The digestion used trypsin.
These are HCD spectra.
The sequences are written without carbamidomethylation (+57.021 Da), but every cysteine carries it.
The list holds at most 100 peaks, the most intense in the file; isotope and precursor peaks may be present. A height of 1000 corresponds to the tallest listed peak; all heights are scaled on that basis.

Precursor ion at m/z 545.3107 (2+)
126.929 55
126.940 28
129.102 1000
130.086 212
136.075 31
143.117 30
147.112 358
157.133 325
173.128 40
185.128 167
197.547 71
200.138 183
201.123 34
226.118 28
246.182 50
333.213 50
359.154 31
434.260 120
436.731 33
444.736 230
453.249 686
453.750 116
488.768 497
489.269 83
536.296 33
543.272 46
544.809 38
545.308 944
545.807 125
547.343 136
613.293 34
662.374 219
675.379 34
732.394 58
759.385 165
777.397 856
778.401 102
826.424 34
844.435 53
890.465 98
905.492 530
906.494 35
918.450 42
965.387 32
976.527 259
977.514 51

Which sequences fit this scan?
LAKDDITSVK (0.99)

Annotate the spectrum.
129.102 (y1-18), 130.086 (y1-17), 147.112 (y1), 157.133 (a2), 185.128 (b2), 200.138 (internal AK), 246.182 (y2), 333.213 (y3), 359.154 (internal KDD), 434.260 (y4), 444.736 (y8-17^2+), 453.249 (y8^2+), 453.750 (y8^2+ 13C), 488.768 (y9^2+), 489.269 (y9^2+ 13C), 543.272 (b5), 545.308 (parent^2+), 545.807 (parent^2+ 13C), 547.343 (y5), 662.374 (y6), 759.385 (y7-18), 777.397 (y7), 778.401 (y7 13C), 826.424 (b8-18), 844.435 (b8), 905.492 (y8), 906.494 (y8 13C), 976.527 (y9)